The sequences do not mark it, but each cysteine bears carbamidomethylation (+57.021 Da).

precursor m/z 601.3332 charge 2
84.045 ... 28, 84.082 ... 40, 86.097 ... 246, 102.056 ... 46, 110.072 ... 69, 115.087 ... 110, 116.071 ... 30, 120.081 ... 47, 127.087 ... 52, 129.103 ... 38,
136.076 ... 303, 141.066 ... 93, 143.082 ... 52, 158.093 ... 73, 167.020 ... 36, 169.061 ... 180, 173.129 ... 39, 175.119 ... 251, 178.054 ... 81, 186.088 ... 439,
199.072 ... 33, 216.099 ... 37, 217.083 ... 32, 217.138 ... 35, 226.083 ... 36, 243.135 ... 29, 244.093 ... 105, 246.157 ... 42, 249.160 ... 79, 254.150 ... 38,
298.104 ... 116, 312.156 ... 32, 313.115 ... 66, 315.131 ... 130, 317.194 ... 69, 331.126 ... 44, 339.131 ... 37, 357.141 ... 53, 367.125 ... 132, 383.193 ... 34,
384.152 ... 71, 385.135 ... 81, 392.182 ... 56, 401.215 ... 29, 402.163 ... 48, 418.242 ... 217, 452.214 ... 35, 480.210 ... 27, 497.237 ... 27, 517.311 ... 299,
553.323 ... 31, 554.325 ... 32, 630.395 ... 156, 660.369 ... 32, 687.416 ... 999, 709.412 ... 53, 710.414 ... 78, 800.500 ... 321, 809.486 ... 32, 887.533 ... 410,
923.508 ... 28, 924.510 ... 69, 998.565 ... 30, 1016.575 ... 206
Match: ANESLGLVTAAR [very high]
Molecular formula: C50H88N16O18
Calculated monoisotopic mass: 1200.6463 Da
Bonds covered: 10 of 11
Source protein: Lipoprotein (NITINOP_3323, A0A0S4KV72)
Order taken from the database: A1-N2
Peak labels: 175.12 is y1 | 246.16 is y2 | 317.19 is y3 | 418.24 is y4 | 517.31 is y5 | 630.40 is y6 | 687.42 is y7 | 800.50 is y8 | 887.53 is y9 | 1016.58 is y10 | 186.09 is b2 | 315.13 is b3 | 402.16 is b4 | 401.22 is y4-NH3 | 998.57 is y10-H2O | 169.06 is b2-NH3 | 298.10 is b3-NH3 | 384.15 is b4-H2O | 385.14 is b4-NH3 | 497.24 is b5-H2O | 158.09 is a2 | 115.09 is internal AA-CO | 143.08 is internal AA | 199.07 is internal ES-H2O | 216.10 is internal NE-CO | 217.08 is internal ES | 226.08 is internal NE-H2O | 244.09 is internal NE | 313.12 is internal NES-H2O | 331.13 is internal NES | 84.05 is E-H2O immonium | 86.10 is L/I immonium | 102.06 is E immonium

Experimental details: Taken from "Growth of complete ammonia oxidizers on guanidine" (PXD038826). Biological source: Candidatus Nitrospira inopinata. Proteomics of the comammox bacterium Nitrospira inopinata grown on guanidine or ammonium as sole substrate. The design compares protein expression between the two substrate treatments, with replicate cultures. Proteins were digested with trypsin. Peptides were fragmented with HCD and the spectra were recorded on Q Exactive HF.